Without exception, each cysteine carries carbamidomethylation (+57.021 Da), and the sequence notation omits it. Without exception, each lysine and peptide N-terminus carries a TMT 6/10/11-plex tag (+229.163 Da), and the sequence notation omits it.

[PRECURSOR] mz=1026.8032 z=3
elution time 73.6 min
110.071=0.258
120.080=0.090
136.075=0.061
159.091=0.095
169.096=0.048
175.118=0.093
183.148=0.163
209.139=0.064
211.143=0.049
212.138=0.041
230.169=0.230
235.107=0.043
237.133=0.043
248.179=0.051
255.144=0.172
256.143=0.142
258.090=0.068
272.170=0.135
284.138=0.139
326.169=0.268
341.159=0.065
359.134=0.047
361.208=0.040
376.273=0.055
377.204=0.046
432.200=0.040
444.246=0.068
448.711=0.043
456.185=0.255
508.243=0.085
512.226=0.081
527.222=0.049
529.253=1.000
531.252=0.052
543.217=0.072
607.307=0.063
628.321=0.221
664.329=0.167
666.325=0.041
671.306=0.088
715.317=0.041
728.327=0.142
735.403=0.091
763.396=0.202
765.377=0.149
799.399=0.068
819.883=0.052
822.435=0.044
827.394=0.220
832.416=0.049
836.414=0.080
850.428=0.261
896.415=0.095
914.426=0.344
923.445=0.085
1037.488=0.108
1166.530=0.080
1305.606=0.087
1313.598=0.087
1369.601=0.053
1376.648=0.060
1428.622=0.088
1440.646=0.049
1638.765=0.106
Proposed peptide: MM(+15.99)YGVSPWGDAPIDFENSAHVPCPR (65%); alternatively M(+15.99)MYGVSPWGDAPIDFENSAHVPCPR (35%)
Source protein: Acetyl-CoA carboxylase 1 (Acaca, Q5SWU9)
Position in protein: 477-501
Organism: Mus musculus
Precursor neutral mass: 3077.388 Da
Marked peaks under the best match: 110.071: immonium H, 120.080: immonium F, 136.075: immonium Y, 159.091: immonium W, 169.096: internal AP, 175.118: y1, 183.148: internal PI-CO, 209.139: internal HV-CO, 211.143: internal PI, 230.169: tag ion, 237.133: internal HV, 255.144: y2-NH3, 256.143: internal PW-CO, 258.090: internal PC, 272.170: y2, 284.138: internal PW, 326.169: internal PID, 341.159: internal PWG, 359.134: internal WGD, 361.208: b1, 432.200: y3, 444.246: b2-CH4SO, 456.185: internal PWGD, 508.243: b2, 512.226: y4-NH3, 527.222: internal PWGDA, 529.253: y4, 607.307: b3-CH4SO, 628.321: y5, 664.329: b4-CH4SO, 671.306: b3, 728.327: b4, 763.396: b5-CH4SO, 765.377: y6, 799.399: a5, 819.883: y14^2, 827.394: b5, 836.414: y7, 850.428: b6-CH4SO, 896.415: b6-H2O, 914.426: b6, 923.445: y8, 1037.488: y9, 1166.530: y10, 1305.606: b10-CH4SO, 1313.598: y11, 1369.601: b10, 1376.648: b11-CH4SO, 1428.622: y12, 1440.646: b11, 1638.765: y14

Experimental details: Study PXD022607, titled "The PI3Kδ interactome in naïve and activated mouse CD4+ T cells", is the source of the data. This one is from Mus musculus. Experimental condition: material: CD4+ T cell blasts; extract: streptavidin affinity purification; mixed: p110δ-AviTag vs control pull-down, unstimulated vs TCR-stimulated. Proteolytic enzyme: trypsin. The instrument in this experiment was Q Exactive Plus; ions were fragmented by HCD.